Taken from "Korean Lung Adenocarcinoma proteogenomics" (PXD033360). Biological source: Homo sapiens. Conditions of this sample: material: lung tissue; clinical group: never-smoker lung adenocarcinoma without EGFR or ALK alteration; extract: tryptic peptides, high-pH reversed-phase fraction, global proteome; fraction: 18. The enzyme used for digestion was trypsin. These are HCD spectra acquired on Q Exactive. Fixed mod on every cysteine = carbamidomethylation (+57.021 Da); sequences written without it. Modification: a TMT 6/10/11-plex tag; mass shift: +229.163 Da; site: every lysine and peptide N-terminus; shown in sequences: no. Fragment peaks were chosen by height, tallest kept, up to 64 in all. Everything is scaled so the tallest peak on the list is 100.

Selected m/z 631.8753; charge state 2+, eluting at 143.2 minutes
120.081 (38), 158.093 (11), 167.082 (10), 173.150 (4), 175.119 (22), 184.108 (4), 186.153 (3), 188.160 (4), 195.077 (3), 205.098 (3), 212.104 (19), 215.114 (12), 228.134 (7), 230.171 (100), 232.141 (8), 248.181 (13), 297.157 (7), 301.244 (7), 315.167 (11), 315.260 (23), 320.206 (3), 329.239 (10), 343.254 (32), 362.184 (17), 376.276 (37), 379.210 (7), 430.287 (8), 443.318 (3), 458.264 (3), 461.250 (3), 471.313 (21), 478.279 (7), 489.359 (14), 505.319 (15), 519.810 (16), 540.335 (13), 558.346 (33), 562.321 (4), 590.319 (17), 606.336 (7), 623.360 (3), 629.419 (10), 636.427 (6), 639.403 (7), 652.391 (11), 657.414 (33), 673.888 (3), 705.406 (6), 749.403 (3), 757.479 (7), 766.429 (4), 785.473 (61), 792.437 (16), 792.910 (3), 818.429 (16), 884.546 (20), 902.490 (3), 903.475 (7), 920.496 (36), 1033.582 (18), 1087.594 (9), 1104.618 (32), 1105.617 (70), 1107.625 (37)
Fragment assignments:
ion	m/z
y1 +R	175.119
y2 +G	232.141
y3 +F	379.210
y4 +V	478.279
y5 +Q	606.336
y6 +V	705.406
y7 +S	792.437
y8 +Q	920.496
b1 +L	343.254
b2 +Q	471.313
b3 +S	558.346
b4 +V	657.414
b5 +Q	785.473
b6 +V	884.546
y1-NH3	158.093
y2-NH3	215.114
y3-NH3	362.184
y4-NH3	461.250
y8-H2O	902.490
y8-NH3	903.475
b3-H2O	540.335
b4-H2O	639.403
a1	315.260
a2	443.318
a4	629.419
a5	757.479
precursor-NH3(2+)	623.360
internal-FG	205.098
internal-VQ	228.134
internal-QSV-H2O	297.157
internal-QSV	315.167
Imm-F	120.081
tag ion	230.171
Top hit: LQSVQVFGR (prob. 0.99)
PTMs: only the fixed ones
Theoretical neutral mass: 1261.7346 Da
Backbone bonds with an ion: 8 of 8
Source protein: Small ribosomal subunit protein uS9 (RPS16, P62249)
Protein positions: 7-15
Organism: Homo sapiens
Neutral mass: 1261.736 Da